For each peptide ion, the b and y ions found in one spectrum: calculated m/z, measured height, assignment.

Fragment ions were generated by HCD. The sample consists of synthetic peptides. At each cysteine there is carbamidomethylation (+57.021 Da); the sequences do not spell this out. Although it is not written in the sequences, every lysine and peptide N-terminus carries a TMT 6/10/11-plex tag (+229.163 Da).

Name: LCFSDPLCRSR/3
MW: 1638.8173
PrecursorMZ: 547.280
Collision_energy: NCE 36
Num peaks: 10
175.119 40 y1
262.151 10 y2
343.254 50 b1
394.713 999 y6^2+
503.285 70 b2
578.283 20 y4
650.353 30 b3
737.385 30 b4
788.420 30 y6
852.412 390 b5

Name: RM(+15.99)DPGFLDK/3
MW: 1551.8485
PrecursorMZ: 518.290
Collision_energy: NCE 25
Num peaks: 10
324.670 999 b3^2+
376.276 30 y1
453.268 20 y6^2+
475.242 10 b6^2+
491.303 30 y2
531.784 10 b7^2+
589.297 20 b8^2+
604.387 20 y3
648.334 20 b3
905.529 509 y6

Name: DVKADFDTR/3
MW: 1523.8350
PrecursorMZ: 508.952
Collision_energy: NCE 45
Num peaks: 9
175.119 220 y1
276.167 999 y2
345.197 180 b1
401.265 40 b3^2+
436.784 30 b4^2+
444.266 60 b2
494.297 210 b5^2+
538.262 60 y4
625.345 70 b7^2+

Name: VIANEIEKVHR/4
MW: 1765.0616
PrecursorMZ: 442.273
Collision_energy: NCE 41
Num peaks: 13
156.593 20 y2^2+
175.119 519 y1
312.178 100 y2
329.239 999 b1
384.756 200 y4^2+
411.246 80 y3
442.323 929 b2
449.277 579 y5^2+
505.819 230 y6^2+
513.360 420 b3
570.340 70 y7^2+
627.403 300 b4
756.445 120 b5

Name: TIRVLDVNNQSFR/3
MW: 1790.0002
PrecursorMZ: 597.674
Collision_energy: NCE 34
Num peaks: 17
175.119 217 y1
300.705 130 b3^2+
406.781 43 b5^2+
409.219 43 y3
444.302 43 b2
464.295 999 b6^2+
513.829 43 b7^2+
537.278 43 y4
570.851 130 b8^2+
627.872 130 b9^2+
651.321 87 y5
691.901 130 b10^2+
735.417 174 b11^2+
765.364 130 y6
808.952 87 b12^2+
864.432 348 y7
979.459 87 y8

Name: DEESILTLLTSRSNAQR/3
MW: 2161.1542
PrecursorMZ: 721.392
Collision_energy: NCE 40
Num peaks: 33
175.119 999 y1
303.178 90 y2
345.197 340 b1
366.199 30 y6^2+
374.215 80 y3
409.715 40 y7^2+
460.239 40 y8^2+
474.240 210 b2
488.258 90 y4
516.781 30 y9^2+
573.323 40 y10^2+
575.290 300 y5
603.282 320 b3
623.847 40 y11^2+
680.389 50 y12^2+
690.314 899 b4
731.391 20 y6
736.931 20 y13^2+
780.447 100 y14^2+
794.443 20 b12^2+
803.398 669 b5
844.968 70 y15^2+
894.981 60 b14^2+
909.489 140 y16^2+
916.482 280 b6
919.470 30 y8
930.499 20 b15^2+
994.529 80 b16^2+
1017.530 160 b7
1032.554 30 y9
1130.614 40 b8
1344.746 10 b10
1359.770 10 y12

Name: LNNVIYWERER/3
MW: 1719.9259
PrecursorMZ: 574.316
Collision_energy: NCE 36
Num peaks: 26
175.119 400 y1
230.635 220 y3^2+
295.156 20 y4^2+
304.162 70 y2
343.254 100 b1
388.196 70 y5^2+
457.297 230 b2
460.263 70 y3
469.728 100 y6^2+
526.270 40 y7^2+
571.340 999 b3
575.804 30 y8^2+
589.305 50 y4
632.825 40 y9^2+
670.409 649 b4
689.847 130 y10^2+
709.393 90 b9^2+
773.914 170 b10^2+
775.385 150 y5
783.493 220 b5
938.448 200 y6
946.556 100 b6
1051.532 80 y7
1132.635 20 b7
1150.600 20 y8
1261.678 40 b8

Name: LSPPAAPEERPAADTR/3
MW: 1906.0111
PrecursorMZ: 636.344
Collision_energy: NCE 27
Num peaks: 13
175.119 20 y1
276.167 909 y2
343.254 40 b1
393.714 20 y7^2+
430.286 50 b2
458.236 80 y8^2+
630.321 30 y6
639.356 30 b10^2+
739.373 40 y14^2+
766.466 30 b6
782.889 30 y15^2+
816.433 999 b14^2+
992.561 20 b8

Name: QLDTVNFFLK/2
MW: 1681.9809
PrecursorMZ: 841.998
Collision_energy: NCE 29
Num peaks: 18
358.229 430 b1
376.276 519 y1
471.313 260 b2
489.360 260 y2
586.340 999 b3
636.428 260 y3
687.387 200 b4
783.497 180 y4
786.456 310 b5
897.540 380 y5
900.499 220 b6
996.608 130 y6
1047.567 210 b7
1097.656 799 y7
1194.636 280 b8
1212.683 260 y8
1307.720 280 b9
1325.767 410 y9

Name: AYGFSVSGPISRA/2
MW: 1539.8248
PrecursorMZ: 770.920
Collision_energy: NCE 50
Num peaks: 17
246.156 80 y2
301.207 999 b1
333.188 90 y3
464.271 350 b2
521.292 609 b3
543.325 40 y5
600.346 60 y6
668.361 460 b4
687.378 40 y7
755.393 430 b5
786.447 10 y8
854.461 70 b6
873.479 20 y9
941.493 80 b7
998.514 50 b8
1077.569 20 y11
1240.632 20 y12

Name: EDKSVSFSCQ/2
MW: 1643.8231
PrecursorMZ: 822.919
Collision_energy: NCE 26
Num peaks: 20
147.076 170 y1
307.107 420 y2
359.213 190 b1
394.139 200 y3
474.240 699 b2
509.303 350 b5^2+
541.208 80 y4
552.819 320 b6^2+
626.353 559 b7^2+
628.240 110 y5
669.869 430 b8^2+
749.884 999 b9^2+
831.498 80 b3
918.530 50 b4
1017.598 150 b5
1104.630 60 b6
1171.598 210 y8
1251.698 70 b7
1286.625 50 y9
1338.731 60 b8

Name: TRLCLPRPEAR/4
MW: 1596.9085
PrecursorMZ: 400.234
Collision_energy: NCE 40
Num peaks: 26
175.119 649 y1
236.629 110 y4^2+
244.163 240 b2^2+
246.156 999 y2
300.705 110 b3^2+
314.680 20 y5^2+
331.218 150 b1
363.206 410 y6^2+
375.199 250 y3
376.229 70 b7^3+
380.720 549 b4^2+
408.580 20 b8^3+
419.748 150 y7^2+
437.263 150 b5^2+
451.594 60 b9^3+
472.251 909 y4
475.273 40 b10^3+
485.789 50 b6^2+
487.319 20 b2
499.764 230 y8^2+
556.306 180 y9^2+
600.403 40 b3
676.887 10 b9^2+
760.434 60 b4
873.518 20 b5
970.571 20 b6

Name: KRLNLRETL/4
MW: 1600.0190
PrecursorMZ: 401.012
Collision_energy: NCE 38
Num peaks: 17
132.102 999 y1
233.150 322 y2
248.515 419 b2^3+
294.218 612 b1^2+
324.224 741 b4^3+
361.918 483 b5^3+
372.268 97 b2^2+
413.952 226 b6^3+
428.810 258 b3^2+
456.966 129 b7^3+
485.832 354 b4^2+
490.649 64 b8^3+
518.293 516 y4
542.374 516 b5^2+
631.377 290 y5
745.420 290 y6
858.504 161 y7

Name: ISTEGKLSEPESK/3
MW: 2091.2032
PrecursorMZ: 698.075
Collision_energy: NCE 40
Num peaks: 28
343.254 352 b1
345.205 23 y4^2+
376.276 227 y1
430.286 136 b2
463.308 375 y2
537.832 182 b6^2+
592.350 79 y3
594.374 114 b7^2+
637.890 182 b8^2+
660.377 170 b4
688.414 295 y8^2+
689.403 999 y4
702.411 261 b9^2+
716.924 148 y9^2+
750.937 23 b10^2+
781.445 45 y10^2+
815.459 91 b11^2+
818.446 114 y5
831.969 57 y11^2+
858.975 23 b12^2+
875.485 272 y12^2+
905.478 272 y6
1018.562 170 y7
1074.656 45 b6
1187.740 34 b7
1274.772 34 b8
1375.820 34 y8
1403.815 34 b9